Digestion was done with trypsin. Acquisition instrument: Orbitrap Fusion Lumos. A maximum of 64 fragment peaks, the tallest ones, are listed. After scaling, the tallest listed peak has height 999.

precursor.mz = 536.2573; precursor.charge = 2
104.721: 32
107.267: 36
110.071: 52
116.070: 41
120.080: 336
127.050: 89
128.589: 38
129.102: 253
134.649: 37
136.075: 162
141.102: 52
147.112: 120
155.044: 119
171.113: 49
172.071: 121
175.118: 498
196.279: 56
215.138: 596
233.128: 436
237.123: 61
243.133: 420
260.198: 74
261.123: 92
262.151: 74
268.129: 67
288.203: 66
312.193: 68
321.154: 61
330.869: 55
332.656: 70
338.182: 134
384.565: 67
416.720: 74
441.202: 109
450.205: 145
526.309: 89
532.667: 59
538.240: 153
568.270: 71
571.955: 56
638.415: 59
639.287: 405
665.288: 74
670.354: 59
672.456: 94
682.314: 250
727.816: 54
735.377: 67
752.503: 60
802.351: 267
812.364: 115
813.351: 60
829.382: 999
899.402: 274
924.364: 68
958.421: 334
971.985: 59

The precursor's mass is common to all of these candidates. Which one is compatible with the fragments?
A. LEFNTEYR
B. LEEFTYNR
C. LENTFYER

It is A, LEFNTEYR. Matched b and y fragment ions: 7 for A, 4 for B and 4 for C.

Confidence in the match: 99%
Interpreted peaks: 120.08 -> Imm-F | 136.08 -> Imm-Y | 175.12 -> y1 | 215.14 -> a2 | 243.13 -> b2 | 321.15 -> y2-NH3 | 332.66 -> y5-H2O²⁺ | 338.18 -> y2 | 568.27 -> y4 | 665.29 -> y5-NH3 | 682.31 -> y5 | 829.38 -> y6 | 958.42 -> y7